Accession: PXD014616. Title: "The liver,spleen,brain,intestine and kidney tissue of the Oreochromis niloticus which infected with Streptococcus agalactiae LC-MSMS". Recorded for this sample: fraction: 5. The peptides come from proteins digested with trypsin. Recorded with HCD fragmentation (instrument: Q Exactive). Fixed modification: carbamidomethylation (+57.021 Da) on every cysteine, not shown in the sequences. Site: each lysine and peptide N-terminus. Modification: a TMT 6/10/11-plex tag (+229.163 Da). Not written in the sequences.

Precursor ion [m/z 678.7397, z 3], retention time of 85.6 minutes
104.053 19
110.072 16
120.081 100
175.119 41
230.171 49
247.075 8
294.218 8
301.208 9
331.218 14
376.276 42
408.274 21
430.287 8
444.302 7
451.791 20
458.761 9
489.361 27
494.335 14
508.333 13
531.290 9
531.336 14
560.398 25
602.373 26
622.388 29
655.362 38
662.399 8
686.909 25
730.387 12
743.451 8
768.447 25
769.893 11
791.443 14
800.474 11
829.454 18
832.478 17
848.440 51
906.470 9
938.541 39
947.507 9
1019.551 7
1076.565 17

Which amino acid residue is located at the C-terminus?
Arginine, written R.

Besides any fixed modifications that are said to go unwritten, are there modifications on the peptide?
None.

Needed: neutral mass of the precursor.
It comes to 2033.197 Da, via (m/z − 1.00728) × 3.

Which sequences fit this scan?
KVESLLDEINFLR - 0.99

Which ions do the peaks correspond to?
175.12: y1 +R, 662.40: y5, 791.44: y6 +E, 906.47: y7 +D, 1019.55: y8 +L, 294.22: b1²⁺ +K, 408.27: b3²⁺ +VE, 451.79: b4²⁺ +S, 508.33: b5²⁺ +L, 622.39: b7²⁺ +LD, 686.91: b8²⁺ +E, 743.45: b9²⁺ +I, 800.47: b10²⁺ +N, 120.08: immonium F, 230.17: whole tag